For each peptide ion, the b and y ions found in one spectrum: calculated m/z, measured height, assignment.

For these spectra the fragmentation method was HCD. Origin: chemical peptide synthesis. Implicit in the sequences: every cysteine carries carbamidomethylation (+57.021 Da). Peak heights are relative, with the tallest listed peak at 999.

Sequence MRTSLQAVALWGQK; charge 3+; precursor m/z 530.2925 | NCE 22
BEGIN PEAKS
147.113(50) (y1)
275.171(20) (y2)
295.160(30) (b5++)
316.182(50) (y5++)
332.193(180) (y3)
351.700(90) (y6++)
359.189(350) (b6++)
394.708(639) (b7++)
401.235(180) (y7++)
436.753(60) (y8++)
444.242(470) (b8++)
476.229(40) (b4)
479.761(290) (b9++)
500.782(40) (y9++)
518.272(430) (y4)
536.303(80) (b10++)
589.313(210) (b5)
629.342(60) (b11++)
631.356(420) (y5)
657.853(20) (b12++)
702.393(999) (y6)
717.371(200) (b6)
721.882(10) (b13++)
788.408(549) (b7)
801.462(250) (y7)
872.499(290) (y8)
887.477(90) (b8)
958.514(80) (b9)
1071.598(40) (b10)
END PEAKS

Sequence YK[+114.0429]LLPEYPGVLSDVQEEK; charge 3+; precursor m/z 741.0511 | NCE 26
BEGIN PEAKS
136.074(200) (imm(Y))
147.113(20) (y1)
276.155(30) (y2)
365.218(20) (b5++)
405.198(30) (y3)
406.208(30) (b2)
429.740(20) (b6++)
474.238(20) (y8++)
511.271(30) (b7++)
519.293(40) (b3)
533.257(40) (y4)
559.798(20) (b8++)
588.308(70) (b9++)
600.809(999) (y11++)
632.377(200) (b4)
637.843(60) (b10++)
682.341(120) (y12++)
694.385(20) (b11++)
747.352(120) (y6)
795.388(100) (y14++)
834.384(480) (y7)
851.930(10) (y15++)
858.472(300) (b6)
947.468(410) (y8)
1021.535(599) (b7)
1046.536(60) (y9)
1103.558(150) (y10)
1175.609(100) (b9)
1200.611(250) (y11)
1274.678(50) (b10)
END PEAKS

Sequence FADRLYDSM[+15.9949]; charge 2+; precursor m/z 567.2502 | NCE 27
BEGIN PEAKS
166.053(979) (y1)
219.113(160) (b2)
253.085(669) (y2)
334.140(30) (b3)
368.112(200) (y3)
441.211(40) (b7++)
484.727(40) (b8++)
490.241(170) (b4)
531.176(90) (y4)
603.325(240) (b5)
644.260(20) (y5)
766.388(599) (b6)
800.361(50) (y6)
881.415(999) (b7)
915.388(380) (y7)
968.447(599) (b8)
986.425(240) (y8)
END PEAKS

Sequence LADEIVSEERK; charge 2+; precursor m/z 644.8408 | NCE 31
BEGIN PEAKS
147.113(357) (y1)
185.128(178) (b2)
300.155(214) (b3)
303.214(107) (y2)
429.198(357) (b4)
432.257(107) (y3)
495.267(36) (y8++)
542.282(71) (b5)
552.780(143) (y9++)
561.299(178) (y4)
588.299(178) (y10++)
648.331(999) (y5)
747.400(820) (y6)
860.484(285) (y7)
989.526(143) (y8)
1104.553(250) (y9)
1175.590(36) (y10)
END PEAKS

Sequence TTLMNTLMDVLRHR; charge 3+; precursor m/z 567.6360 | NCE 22
BEGIN PEAKS
203.103(243) (b2)
316.187(43) (b3)
447.227(14) (b4)
463.753(14) (y7++)
520.295(43) (y8++)
570.819(57) (y9++)
627.840(300) (y10++)
693.361(500) (y11++)
749.903(999) (y12++)
800.427(71) (y13++)
END PEAKS

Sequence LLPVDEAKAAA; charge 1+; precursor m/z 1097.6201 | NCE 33
BEGIN PEAKS
227.175(280) (b2)
324.228(230) (b3)
360.224(789) (y4)
423.297(80) (b4)
431.261(350) (y5)
560.304(160) (y6)
667.366(230) (b6)
675.331(160) (y7)
738.403(250) (b7)
866.498(110) (b8)
871.452(559) (y9)
937.535(999) (b9)
1008.572(390) (b10)
END PEAKS

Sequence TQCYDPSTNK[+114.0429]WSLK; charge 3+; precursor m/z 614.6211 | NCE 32
BEGIN PEAKS
147.113(539) (y1)
230.114(999) (b2)
260.197(280) (y2)
347.229(430) (y3)
390.144(360) (b3)
533.308(709) (y4)
539.288(50) (y8++)
553.208(60) (b4)
587.814(939) (y9++)
645.328(80) (y10++)
668.234(470) (b5)
775.446(430) (y5)
889.489(549) (y6)
990.537(529) (y7)
1077.569(450) (y8)
1174.621(739) (y9)
1289.648(220) (y10)
END PEAKS

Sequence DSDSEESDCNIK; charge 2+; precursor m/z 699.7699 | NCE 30
BEGIN PEAKS
147.113(220) (y1)
203.066(430) (b2)
318.093(240) (b3)
374.240(120) (y3)
405.125(140) (b4)
534.168(70) (b5)
534.270(210) (y4)
649.297(170) (y5)
736.329(749) (y6)
865.372(999) (y7)
994.415(539) (y8)
1081.447(460) (y9)
1196.474(200) (y10)
END PEAKS